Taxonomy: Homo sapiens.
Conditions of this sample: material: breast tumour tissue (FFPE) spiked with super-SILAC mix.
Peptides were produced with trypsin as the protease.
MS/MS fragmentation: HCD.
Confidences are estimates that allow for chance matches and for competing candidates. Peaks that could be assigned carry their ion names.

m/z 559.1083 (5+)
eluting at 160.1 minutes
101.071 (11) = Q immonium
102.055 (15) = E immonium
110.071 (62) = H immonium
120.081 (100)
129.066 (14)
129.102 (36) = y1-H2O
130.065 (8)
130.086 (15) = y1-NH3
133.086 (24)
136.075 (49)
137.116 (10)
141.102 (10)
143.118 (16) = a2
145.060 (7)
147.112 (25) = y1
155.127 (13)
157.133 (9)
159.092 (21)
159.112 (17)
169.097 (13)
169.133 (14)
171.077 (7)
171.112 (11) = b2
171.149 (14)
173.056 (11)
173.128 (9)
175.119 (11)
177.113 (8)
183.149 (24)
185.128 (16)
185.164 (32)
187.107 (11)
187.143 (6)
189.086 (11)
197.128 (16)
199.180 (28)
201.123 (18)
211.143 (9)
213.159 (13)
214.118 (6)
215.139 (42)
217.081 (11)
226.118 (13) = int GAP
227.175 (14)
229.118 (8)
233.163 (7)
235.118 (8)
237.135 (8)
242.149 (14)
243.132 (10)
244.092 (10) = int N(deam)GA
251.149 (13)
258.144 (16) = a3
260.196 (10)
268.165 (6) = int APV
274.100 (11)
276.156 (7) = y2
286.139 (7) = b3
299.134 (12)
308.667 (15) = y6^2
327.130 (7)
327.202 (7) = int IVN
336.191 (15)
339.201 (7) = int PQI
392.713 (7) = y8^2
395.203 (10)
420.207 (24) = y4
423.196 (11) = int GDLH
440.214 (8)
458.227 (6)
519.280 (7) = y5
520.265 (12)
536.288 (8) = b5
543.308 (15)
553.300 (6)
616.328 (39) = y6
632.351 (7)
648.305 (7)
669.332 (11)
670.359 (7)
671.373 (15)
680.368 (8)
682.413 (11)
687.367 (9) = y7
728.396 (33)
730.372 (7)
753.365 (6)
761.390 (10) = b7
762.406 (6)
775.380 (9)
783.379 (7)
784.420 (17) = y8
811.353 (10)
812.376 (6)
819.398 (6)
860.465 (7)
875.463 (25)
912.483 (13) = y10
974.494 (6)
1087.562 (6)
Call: IGDLHPQIVNLLKSVHN(deam)GAPAPVSGEK (40%); IGDLHPQ(deam)IVNLLKSVHNGAPAPVSGEK (30%); IGDLHPQIVN(deam)LLKSVHNGAPAPVSGEK (20%)
Source protein: Collagen alpha-3(VI) chain (COL6A3, P12111)